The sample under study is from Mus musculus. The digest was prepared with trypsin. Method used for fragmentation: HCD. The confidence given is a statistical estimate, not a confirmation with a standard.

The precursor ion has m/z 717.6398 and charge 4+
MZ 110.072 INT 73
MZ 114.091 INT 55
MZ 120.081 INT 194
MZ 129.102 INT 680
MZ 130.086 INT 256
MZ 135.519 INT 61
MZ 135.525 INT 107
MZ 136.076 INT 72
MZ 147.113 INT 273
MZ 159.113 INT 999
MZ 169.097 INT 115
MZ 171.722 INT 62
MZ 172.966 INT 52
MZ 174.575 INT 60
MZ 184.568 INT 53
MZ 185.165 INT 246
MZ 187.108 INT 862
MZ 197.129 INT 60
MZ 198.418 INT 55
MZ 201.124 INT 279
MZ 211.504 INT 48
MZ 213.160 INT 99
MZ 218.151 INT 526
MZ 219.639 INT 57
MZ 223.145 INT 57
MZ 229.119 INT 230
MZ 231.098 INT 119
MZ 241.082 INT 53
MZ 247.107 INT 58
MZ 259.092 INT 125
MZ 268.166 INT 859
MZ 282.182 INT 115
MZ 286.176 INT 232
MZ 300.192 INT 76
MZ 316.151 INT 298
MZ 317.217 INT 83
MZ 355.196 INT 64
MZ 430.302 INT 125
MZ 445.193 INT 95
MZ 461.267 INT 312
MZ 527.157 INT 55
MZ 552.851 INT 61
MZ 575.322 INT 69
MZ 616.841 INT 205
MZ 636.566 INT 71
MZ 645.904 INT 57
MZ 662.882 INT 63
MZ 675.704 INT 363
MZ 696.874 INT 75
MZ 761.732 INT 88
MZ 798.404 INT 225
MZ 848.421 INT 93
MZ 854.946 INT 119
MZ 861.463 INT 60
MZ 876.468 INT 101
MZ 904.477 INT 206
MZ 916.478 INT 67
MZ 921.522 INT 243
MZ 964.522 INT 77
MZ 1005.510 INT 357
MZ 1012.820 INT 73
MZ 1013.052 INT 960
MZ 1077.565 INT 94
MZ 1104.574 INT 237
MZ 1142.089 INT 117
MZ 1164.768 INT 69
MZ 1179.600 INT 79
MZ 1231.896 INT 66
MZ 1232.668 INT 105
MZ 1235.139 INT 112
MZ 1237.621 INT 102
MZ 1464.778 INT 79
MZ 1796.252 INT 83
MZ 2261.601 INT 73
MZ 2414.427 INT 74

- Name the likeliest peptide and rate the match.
  VSVISVEEPPQRSAGVKVETTEDLVAK
Match confidence: confident, 99%

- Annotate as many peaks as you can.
  147.113 is y1+ +K, 218.151 is y2+ +A, 317.217 is y3+ +V, 159.113 is y3++, 430.302 is y4+ +L, 876.468 is y8+, 1005.510 is y9+ +E, 1104.574 is y10+ +V, 1232.668 is y11+ +K, 616.841 is y11++, 964.522 is y18++, 1013.052 is y19++ +P, 675.704 is y19+++, 1077.565 is y20++ +E, 1142.089 is y21++ +E, 761.732 is y21+++, 1235.139 is y23++ +SV, 861.463 is y24+++ +I, 187.108 is b2+ +VS, 286.176 is b3+ +V, 129.102 is y1-H2O+, 130.086 is y1-NH3+, 201.124 is y2-NH3+, 300.192 is y3-NH3+, 169.097 is b2-H2O+, 268.166 is b3-H2O+, 185.165 is int. VI-CO, 213.160 is int. VI, 229.119 is int. VE, 231.098 is int. ET, 241.082 is int. EE-H2O, 259.092 is int. EE, 316.151 is int. SVE, 445.193 is int. SVEE

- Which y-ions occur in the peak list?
  y1, y2, y3, y4, y8, y9, y10, y11, y18, y19, y20, y21, y23 and y24.

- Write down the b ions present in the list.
  b2 and b3.